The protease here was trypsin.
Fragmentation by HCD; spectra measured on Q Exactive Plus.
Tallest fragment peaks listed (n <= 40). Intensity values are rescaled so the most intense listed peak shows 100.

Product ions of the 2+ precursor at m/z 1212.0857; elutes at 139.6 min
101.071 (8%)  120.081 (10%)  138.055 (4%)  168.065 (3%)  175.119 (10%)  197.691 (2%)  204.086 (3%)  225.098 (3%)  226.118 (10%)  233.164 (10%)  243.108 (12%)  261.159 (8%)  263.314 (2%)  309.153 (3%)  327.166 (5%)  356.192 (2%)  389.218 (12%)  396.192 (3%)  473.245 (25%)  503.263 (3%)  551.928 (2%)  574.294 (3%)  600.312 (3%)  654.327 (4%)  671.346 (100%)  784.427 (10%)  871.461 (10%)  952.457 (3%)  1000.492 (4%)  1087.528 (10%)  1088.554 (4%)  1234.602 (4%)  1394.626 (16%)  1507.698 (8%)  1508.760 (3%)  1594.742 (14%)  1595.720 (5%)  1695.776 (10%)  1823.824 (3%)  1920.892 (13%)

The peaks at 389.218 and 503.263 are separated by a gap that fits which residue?
Observed 114.045, residue mass 114.043, matched to asparagine (N).

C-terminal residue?
Residue: arginine (R).

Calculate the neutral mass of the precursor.
From (m/z − 1.00728) × 2 we get 2422.157 Da.

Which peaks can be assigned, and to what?
y6 (671.346); y4 (473.245); y12 (1394.626); y14 (1594.742); y17 (1920.892); b3 (389.218); QN internal (243.108); a2 (233.164); PQ internal (226.118); y8 (871.461); immonium F (120.081); y7 (784.427); y15 (1695.776); y10 (1087.528); y1 (175.119); immonium Q (101.071); y13 (1507.698); b2 (261.159); PQT internal (327.166); y11 (1234.602); y9 (1000.492); y6-NH3 (654.327); y17-NH3 2+ (952.457); b5 (600.312); y16 (1823.824); PQT-H2O internal (309.153); y5 (574.294); b4 (503.263); LQN internal (356.192)

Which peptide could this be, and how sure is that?
FLQNPQTSLC[+57.0215]FSESIPTPSNR
Chance of being right: 0.99